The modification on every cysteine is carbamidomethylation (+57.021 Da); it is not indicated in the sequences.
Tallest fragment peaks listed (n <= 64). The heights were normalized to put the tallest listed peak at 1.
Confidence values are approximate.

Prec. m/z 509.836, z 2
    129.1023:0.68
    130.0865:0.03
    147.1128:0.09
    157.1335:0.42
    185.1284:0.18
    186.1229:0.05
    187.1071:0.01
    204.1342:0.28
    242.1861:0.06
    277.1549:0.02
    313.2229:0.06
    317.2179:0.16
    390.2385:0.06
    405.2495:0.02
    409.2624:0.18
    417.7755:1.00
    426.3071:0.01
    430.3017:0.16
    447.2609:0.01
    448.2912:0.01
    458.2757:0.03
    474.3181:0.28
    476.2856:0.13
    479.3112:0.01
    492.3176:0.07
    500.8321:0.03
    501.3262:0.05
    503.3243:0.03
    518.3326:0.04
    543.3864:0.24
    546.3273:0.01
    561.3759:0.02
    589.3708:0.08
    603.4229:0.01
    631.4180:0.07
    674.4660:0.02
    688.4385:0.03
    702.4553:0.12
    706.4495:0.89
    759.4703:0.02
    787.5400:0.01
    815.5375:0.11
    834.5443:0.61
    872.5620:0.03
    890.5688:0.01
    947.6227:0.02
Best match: ALKYILLGK
P(correct): 99%
Also possible: none found
Mods: none | Formula: C50H87N11O11 | Calculated monoisotopic mass: 1017.6587 Da | Intensity explained: 96% | Bonds covered: 8 of 8 | Measured neutral mass: 1017.657 Da | Residues the ladder does not order: none
Ions assigned: 147.1128 -> y1 | 204.1342 -> y2 | 317.2179 -> y3 | 430.3017 -> y4 | 543.3864 -> y5 | 706.4495 -> y6 | 834.5443 -> y7 | 417.7755 -> y7++ | 947.6227 -> y8 | 474.3181 -> y8++ | 185.1284 -> b2 | 313.2229 -> b3 | 476.2856 -> b4 | 589.3708 -> b5 | 702.4553 -> b6 | 815.5375 -> b7 | 872.5620 -> b8 | 129.1023 -> y1-H2O | 130.0865 -> y1-NH3 | 186.1229 -> y2-H2O | 187.1071 -> y2-NH3 | 409.2624 -> y7-NH3++ | 458.2757 -> b4-H2O | 157.1335 -> a2 | 448.2912 -> a4 | 561.3759 -> a5 | 787.5400 -> a7 | 500.8321 -> prec-H2O++ | 501.3262 -> prec-NH3++ | 242.1861 -> internal LK | 277.1549 -> internal YI | 390.2385 -> internal YIL | 405.2495 -> internal LKY | 503.3243 -> internal YILL | 518.3326 -> internal LKYI

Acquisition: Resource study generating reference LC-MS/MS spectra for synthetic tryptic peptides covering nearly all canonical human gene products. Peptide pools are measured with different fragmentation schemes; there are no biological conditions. Recorded for this sample: run type: standard. For these spectra the fragmentation method was HCD. These are synthetic peptides, not a digest.